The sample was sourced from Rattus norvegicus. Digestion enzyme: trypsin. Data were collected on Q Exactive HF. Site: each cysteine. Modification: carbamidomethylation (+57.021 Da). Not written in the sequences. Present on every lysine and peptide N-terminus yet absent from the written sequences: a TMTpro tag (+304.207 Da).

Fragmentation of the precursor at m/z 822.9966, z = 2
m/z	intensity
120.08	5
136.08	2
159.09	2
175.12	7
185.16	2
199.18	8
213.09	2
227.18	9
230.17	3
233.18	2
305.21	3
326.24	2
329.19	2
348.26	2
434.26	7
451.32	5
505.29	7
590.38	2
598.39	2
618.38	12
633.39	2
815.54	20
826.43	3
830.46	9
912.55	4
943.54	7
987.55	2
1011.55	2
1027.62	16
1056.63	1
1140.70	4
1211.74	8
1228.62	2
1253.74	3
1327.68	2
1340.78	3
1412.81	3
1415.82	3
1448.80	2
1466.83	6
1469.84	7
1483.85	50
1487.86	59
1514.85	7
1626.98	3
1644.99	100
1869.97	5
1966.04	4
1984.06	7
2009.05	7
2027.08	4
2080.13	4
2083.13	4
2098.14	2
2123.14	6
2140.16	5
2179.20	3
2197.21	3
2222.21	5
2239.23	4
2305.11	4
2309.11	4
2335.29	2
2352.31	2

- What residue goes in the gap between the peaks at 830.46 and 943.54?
  Observed difference: 113.08. Matching residue: leucine or isoleucine (L/I). Residue mass: 113.08.

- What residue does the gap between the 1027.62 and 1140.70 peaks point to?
  The spacing of 113.08 matches leucine or isoleucine (L/I), whose residue mass is 113.08.

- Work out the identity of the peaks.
  175.12 [y1 +R] | 815.54 [y7] | 1027.62 [y9 +PD] | 1140.70 [y10 +L] | 1211.74 [y11 +A] | 434.26 [b1 +E] | 505.29 [b2 +A] | 618.38 [b3 +L] | 830.46 [b5 +PD] | 943.54 [b6 +I] | 1056.63 [b7 +L] | 912.55 [y8-H2O] | 590.38 [a3] | 1644.99 [p] | 305.21 [tag ion]

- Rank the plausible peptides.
  EALPDILTSIIR (prob. 99%)

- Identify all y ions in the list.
  y1, y7, y9, y10 and y11.

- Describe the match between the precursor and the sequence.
  Calculated m/z: 822.9964; error: +0.2 ppm.

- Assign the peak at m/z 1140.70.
  The peak at m/z 1140.70 is the ion y10, which here means the last 10 residues (LPDILTSIIR), charge 1+.